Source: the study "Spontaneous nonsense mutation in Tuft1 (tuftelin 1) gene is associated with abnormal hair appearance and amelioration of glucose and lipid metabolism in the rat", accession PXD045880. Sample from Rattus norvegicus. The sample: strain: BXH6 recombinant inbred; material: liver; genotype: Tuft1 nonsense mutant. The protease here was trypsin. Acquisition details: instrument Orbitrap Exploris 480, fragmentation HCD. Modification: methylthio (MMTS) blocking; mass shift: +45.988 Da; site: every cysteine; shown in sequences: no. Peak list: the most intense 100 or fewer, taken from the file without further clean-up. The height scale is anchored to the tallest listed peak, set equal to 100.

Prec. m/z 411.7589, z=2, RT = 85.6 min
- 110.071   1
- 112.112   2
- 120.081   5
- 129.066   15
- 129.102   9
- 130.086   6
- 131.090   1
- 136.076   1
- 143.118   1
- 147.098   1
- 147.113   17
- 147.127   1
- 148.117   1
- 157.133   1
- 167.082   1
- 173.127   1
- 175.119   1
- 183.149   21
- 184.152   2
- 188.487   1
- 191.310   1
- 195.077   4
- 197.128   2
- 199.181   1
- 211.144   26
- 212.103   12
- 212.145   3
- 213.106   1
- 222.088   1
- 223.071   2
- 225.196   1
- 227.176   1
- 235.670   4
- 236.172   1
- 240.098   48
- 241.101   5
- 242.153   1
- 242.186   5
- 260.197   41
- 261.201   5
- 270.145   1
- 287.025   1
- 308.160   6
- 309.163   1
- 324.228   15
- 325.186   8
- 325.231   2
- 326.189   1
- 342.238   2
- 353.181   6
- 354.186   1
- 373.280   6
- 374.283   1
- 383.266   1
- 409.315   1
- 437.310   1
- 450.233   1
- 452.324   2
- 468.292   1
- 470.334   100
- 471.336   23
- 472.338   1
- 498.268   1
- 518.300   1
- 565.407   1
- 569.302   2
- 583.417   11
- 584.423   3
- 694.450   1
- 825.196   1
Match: [-17.0265]-QQIPILK
Match probability: 0.99
Modified residues: cyclisation to pyroglutamate on the N-terminus; Chemical formula: C39H67N9O10; Monoisotopic mass: 821.5011 Da; Mass error: +2.6 ppm; Explained intensity: 87%; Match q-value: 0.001; Source protein: Omega-amidase NIT2 (Nit2, Q497B0); Observed mass: 821.503 Da; Residues whose order the peaks leave open: Q1-Q2
Peak annotations: 129.102 y1-H2O, 130.086 y1-NH3, 131.090 y1-NH3 iso1, 147.113 y1, 148.117 y1 iso1, 183.149 IP-CO internal, 184.152 IP-CO internal iso1, 199.181 IL-CO internal, 211.144 IP internal, 212.103 a2, 212.145 IP internal iso1, 213.106 a2 iso1, 222.088 b2-H2O, 223.071 b2-NH3, 227.176 IL internal, 235.670 y4++, 236.172 y4++ iso1, 240.098 b2, 241.101 b2 iso1, 242.186 y2-H2O, 260.197 y2, 261.201 y2 iso1, 324.228 IPI internal, 325.186 a3, 325.231 IPI internal iso1, 326.189 a3 iso1, 353.181 b3, 354.186 b3 iso1, 373.280 y3, 374.283 y3 iso1, 437.310 IPIL internal, 450.233 b4, 452.324 y4-H2O, 470.334 y4, 471.336 y4 iso1, 472.338 y4 iso2, 583.417 y5, 584.423 y5 iso1, 694.450 y6-NH3